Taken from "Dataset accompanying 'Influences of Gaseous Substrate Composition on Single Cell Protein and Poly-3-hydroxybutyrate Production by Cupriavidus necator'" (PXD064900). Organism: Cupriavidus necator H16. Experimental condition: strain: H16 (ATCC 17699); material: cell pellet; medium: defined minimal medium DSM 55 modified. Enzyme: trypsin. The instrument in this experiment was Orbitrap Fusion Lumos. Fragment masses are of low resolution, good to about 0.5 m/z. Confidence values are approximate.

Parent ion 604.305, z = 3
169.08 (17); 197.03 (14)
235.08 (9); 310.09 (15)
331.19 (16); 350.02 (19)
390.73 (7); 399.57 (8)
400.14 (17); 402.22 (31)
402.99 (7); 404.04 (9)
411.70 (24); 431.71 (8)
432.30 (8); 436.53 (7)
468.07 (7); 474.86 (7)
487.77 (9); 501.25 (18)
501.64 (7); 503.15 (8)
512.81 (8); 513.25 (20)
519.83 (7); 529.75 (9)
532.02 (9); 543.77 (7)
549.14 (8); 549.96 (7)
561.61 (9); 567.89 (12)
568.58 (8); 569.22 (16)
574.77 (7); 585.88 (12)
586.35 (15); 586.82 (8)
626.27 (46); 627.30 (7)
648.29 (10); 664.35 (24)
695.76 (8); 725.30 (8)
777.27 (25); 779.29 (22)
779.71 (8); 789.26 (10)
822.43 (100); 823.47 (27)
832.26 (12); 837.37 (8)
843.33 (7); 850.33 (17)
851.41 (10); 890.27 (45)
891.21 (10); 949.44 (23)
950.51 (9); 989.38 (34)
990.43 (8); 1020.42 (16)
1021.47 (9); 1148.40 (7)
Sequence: M[Oxidation]SDAEIKAVADYVAGVR - near certain
Elemental formula: C77H127N21O27S; Share of listed intensity explained: 29%; Cleavages seen: 12 of 16; Source protein: C-type cytochrome (H16_A3451, Q0K652); Location: 203-219; Precursor neutral mass: 1809.893 Da; Order taken from the database: E5-K7, G15-R17
Assigned peaks:
169.08 (17) ?; 197.03 (14) ?
235.08 (9) b2+; 310.09 (15) ?
331.19 (16) y3+; 350.02 (19) b3+
390.73 (7) ?; 399.57 (8) ?
400.14 (17) ?; 402.22 (31) y4+
402.99 (7) ?; 404.04 (9) ?
411.70 (24) ?; 431.71 (8) b8++
432.30 (8) ?; 436.53 (7) ?
468.07 (7) ?; 474.86 (7) ?
487.77 (9) ?; 501.25 (18) y5+
501.64 (7) y10-H2O++; 503.15 (8) ?
512.81 (8) ?; 513.25 (20) ?
519.83 (7) ?; 529.75 (9) ?
532.02 (9) b5-H2O+; 543.77 (7) ?
549.14 (8) ?; 549.96 (7) ?
561.61 (9) ?; 567.89 (12) ?
568.58 (8) ?; 569.22 (16) ?
574.77 (7) ?; 585.88 (12) ?
586.35 (15) ?; 586.82 (8) ?
626.27 (46) ?; 627.30 (7) ?
648.29 (10) ?; 664.35 (24) y6+
695.76 (8) y13++; 725.30 (8) ?
777.27 (25) ?; 779.29 (22) y7+
779.71 (8) ?; 789.26 (10) y15++
822.43 (100) ?; 823.47 (27) ?
832.26 (12) y16++; 837.37 (8) ?
843.33 (7) ?; 850.33 (17) y8+
851.41 (10) y8+ 13C; 890.27 (45) ?
891.21 (10) ?; 949.44 (23) y9+
950.51 (9) y9+ 13C; 989.38 (34) ?
990.43 (8) ?; 1020.42 (16) y10+
1021.47 (9) y10+ 13C; 1148.40 (7) ?